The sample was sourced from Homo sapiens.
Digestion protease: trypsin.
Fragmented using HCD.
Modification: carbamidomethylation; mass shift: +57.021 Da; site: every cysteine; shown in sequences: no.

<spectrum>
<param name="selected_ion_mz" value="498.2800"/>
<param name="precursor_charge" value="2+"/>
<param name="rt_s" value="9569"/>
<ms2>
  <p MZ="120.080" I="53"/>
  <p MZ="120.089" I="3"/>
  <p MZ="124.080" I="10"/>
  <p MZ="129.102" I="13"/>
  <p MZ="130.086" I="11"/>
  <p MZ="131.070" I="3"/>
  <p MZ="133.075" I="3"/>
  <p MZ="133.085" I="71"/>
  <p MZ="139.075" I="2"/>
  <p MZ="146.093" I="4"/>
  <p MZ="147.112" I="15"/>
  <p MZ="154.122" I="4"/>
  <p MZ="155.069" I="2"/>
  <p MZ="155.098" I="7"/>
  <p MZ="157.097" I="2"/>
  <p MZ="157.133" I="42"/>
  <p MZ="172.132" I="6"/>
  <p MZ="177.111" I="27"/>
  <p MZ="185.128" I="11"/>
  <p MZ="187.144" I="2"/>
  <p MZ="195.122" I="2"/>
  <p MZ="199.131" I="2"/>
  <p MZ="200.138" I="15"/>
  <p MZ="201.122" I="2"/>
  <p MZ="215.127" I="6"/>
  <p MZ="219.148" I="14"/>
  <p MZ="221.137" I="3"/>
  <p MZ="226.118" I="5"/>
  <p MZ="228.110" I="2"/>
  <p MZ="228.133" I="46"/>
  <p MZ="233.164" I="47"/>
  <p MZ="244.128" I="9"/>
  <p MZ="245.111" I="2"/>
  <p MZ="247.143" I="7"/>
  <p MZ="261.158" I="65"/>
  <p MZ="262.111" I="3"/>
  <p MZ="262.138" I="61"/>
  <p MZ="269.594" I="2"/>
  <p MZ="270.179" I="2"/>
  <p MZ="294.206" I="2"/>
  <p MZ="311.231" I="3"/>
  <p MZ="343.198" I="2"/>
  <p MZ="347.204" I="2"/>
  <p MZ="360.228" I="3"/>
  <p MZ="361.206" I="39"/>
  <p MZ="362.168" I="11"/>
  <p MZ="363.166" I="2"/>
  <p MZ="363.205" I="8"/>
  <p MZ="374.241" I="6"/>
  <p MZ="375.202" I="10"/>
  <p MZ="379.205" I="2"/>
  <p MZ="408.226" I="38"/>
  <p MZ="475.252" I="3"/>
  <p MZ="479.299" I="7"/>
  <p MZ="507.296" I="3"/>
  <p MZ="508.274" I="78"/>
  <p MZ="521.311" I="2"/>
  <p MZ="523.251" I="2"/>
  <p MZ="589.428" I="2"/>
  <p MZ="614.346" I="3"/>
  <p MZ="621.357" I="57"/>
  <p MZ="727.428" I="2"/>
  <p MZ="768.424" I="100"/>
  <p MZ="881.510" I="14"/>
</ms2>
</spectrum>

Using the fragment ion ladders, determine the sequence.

Precursor m/z 498.2800 at 2+ works out to 994.545 Da neutral mass.

Stepping through the y ions from the C-terminus, beginning from water plus a proton (19.018):
y1 147.112: +128.094 = K
y2 262.138: +115.026 = D
y3 361.206: +99.068 = V
y4 508.274: +147.068 = F
y5 621.357: +113.083 = L/I
y6 768.424: +147.067 = F
y7 881.510: +113.086 = L/I
How far from the last y ion to MH+? 114.04 = maybe N, or G + G

b series, read from the N-terminus, beginning at a proton (1.007):
b2 228.133: +227.126 = a gap that fits A + R, or L/I + N, or Q + V (order open)
b3 375.202: +147.069 = F

The steps fix <114.04>LFLFVDK, where a mass stands for residues that they leave open. L stands for leucine or isoleucine, which have the same mass.

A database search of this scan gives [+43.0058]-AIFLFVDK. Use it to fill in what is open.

114.04: [+43.0058]-A, 114.043 by calculation
The peptide's calculated mass is 994.549 Da.

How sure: confident, 99%
What each peak is:
- 147.112: y1
- 262.138: y2
- 361.206: y3
- 508.274: y4
- 621.357: y5
- 768.424: y6
- 881.510: y7
- 228.133: b2
- 375.202: b3
- 129.102: y1-H2O
- 130.086: y1-NH3
- 244.128: y2-H2O
- 245.111: y2-NH3
- 343.198: y3-H2O
- 200.138: a2
- 347.204: a3
- 219.148: int. FV-CO
- 233.164: int. IF-CO
- 247.143: int. FV
- 261.158: int. IF
- 360.228: int. LFV
- 362.168: int. FVD
- 374.241: int. IFL
- 408.226: int. FLF
- 475.252: int. LFVD
- 507.296: int. FLFV
- 521.311: int. IFLF
- 120.080: imm F